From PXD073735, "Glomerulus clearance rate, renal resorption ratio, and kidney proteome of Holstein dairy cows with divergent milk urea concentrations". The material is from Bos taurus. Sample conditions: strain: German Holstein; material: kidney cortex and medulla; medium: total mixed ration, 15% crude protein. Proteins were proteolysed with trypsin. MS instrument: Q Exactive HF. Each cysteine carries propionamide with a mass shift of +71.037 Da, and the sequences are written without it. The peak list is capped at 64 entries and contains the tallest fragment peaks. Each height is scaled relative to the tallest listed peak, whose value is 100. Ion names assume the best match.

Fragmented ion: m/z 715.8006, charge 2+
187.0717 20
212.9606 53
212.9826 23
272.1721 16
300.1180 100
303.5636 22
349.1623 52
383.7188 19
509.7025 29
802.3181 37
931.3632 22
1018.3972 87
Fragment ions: 300.1180 -> b3; 1018.3972 -> y9; 349.1623 -> y2; 802.3181 -> y7; 509.7025 -> y9(2+); 931.3632 -> y8; 187.0717 -> int. AD
Candidate: (+42.01)-AADISESGGHDCR (confidence 90%)
Mods: acetylation on the N-terminus
Monoisotopic mass: 1429.5892 Da
Mass error: -1.8 ppm
Explained intensity: 72%
Cleavages seen: 5 of 12
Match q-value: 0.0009
Source protein: Density-regulated protein (DENR, Q2HJ47)
Location: 2-14
Taxon: Bos taurus